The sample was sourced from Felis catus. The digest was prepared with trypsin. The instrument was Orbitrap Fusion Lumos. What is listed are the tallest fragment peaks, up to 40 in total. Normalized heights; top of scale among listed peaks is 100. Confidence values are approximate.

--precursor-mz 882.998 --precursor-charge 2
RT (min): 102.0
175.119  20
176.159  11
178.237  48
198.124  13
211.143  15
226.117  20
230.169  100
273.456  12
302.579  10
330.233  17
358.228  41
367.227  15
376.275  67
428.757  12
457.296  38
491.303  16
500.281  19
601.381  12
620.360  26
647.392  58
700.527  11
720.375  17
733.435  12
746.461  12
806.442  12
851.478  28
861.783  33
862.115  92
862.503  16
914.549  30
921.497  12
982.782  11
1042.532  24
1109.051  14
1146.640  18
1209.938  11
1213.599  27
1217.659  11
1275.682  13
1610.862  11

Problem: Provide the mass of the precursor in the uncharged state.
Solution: From (m/z − 1.00728) × 2 we get 1763.981 Da.

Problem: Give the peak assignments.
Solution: 230.169 -> intact tag; 376.275 -> y1+; 358.228 -> b1+; 457.296 -> b2+; 620.360 -> b3+; 330.233 -> a1+; 720.375 -> y4+; 491.303 -> y2+

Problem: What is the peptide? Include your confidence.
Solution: (+229.16)-QVYIQLANDDK(+229.16) [almost certain]

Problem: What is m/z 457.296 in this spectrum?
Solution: You are looking at b2+ at m/z 457.296, which corresponds to the first 2 residues (QV), charge 1+.

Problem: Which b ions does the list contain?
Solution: b1, b2 and b3.